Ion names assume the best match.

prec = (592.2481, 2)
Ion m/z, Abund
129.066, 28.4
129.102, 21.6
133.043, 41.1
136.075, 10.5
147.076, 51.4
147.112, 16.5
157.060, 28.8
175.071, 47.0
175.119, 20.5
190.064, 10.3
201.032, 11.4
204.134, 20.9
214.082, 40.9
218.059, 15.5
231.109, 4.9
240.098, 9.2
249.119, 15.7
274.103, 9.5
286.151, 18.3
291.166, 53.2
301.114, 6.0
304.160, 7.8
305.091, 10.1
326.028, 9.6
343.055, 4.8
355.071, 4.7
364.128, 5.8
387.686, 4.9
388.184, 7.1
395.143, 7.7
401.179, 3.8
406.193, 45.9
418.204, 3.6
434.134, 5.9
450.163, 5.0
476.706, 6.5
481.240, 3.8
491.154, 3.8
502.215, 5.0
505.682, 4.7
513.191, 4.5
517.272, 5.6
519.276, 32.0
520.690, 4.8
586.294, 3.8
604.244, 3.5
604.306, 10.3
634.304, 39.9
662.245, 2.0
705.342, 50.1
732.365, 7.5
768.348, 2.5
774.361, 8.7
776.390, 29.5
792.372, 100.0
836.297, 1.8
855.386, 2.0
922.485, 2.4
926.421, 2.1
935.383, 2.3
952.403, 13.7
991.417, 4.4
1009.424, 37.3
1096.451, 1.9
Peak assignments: 147.112 y1+ | 204.134 y2+ | 291.166 y3+ | 406.193 y4+ | 519.276 y5+ | 634.304 y6+ | 705.342 y7+ | 792.372 y8+ | 952.403 y9+ | 476.706 y9++ | 1009.424 y10+ | 1096.451 y11+ | 175.071 b2+ | 129.102 y1-H2O+ | 388.184 y4-H2O+ | 774.361 y8-H2O+ | 387.686 y8-H2O++ | 935.383 y9-NH3+ | 991.417 y10-H2O+ | 157.060 b2-H2O+ | 214.082 b3-H2O+ | 147.076 a2+ | 190.064 int GC(+57.02)-CO | 218.059 int GC(+57.02) | 274.103 int SAD | 305.091 int SGC(+57.02) | 434.134 int C(+57.02)SAD | 133.043 imm(C(cam))
Candidate peptides:
1) SSGC(+57.02)SADIDSGK, probability 0.99
Modifications: carbamidomethylation on C4
Chemical formula: C44H74N14O22S
Theoretical neutral mass: 1182.4823 Da
Backbone bonds with an ion: 11 of 11
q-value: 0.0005
Source protein: Volume-regulated anion channel subunit LRRC8B (LRRC8B, Q6P9F7)
Residues: 192-203
Specificity: one end was not made by the enzyme

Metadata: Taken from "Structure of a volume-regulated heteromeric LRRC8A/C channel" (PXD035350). Organisms in this study: Homo sapiens and Mus musculus. Digestion was done with trypsin. Instrument for these spectra: Orbitrap Exploris 480.